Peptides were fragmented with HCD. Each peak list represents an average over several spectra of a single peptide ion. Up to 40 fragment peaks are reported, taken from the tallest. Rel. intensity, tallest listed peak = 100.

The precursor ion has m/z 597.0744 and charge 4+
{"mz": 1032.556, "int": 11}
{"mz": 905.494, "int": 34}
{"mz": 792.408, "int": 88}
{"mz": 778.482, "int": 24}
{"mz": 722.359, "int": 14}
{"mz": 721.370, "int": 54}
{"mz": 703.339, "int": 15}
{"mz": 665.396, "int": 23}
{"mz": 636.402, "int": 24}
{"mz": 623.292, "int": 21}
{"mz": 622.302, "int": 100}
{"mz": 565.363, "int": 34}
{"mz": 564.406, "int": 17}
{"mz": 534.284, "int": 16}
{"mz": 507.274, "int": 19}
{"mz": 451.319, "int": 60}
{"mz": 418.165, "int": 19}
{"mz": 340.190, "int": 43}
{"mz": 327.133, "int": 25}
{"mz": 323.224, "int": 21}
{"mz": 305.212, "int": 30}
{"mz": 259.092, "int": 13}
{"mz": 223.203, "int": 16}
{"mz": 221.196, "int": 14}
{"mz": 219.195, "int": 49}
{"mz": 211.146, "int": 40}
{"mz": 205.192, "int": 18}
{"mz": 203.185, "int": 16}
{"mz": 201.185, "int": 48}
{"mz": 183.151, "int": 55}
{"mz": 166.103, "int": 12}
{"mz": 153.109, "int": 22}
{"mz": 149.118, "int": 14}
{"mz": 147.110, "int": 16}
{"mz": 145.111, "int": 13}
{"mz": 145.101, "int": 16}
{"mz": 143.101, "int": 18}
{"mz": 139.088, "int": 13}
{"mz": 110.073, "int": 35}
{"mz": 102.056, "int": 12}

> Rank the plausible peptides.
1) (+304.21)-SDDVALPLEFTDAAANK(+304.21), 99%

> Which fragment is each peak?
102.056 immonium E, 183.151 internal LP-CO, 211.146 internal LP, 305.212 tag ion, 340.190 internal PLE, 451.319 y1, 507.274 b2, 565.363 y2, 622.302 b3, 636.402 y3, 703.339 internal PLEFTD, 721.370 b4, 778.482 y5, 792.408 b5, 905.494 b6

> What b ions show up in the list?
b2, b3, b4, b5 and b6.

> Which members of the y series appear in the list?
y1, y2, y3 and y5.

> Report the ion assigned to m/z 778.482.
It is y5 at m/z 778.482: the last 5 residues (AAANK), charge 1+.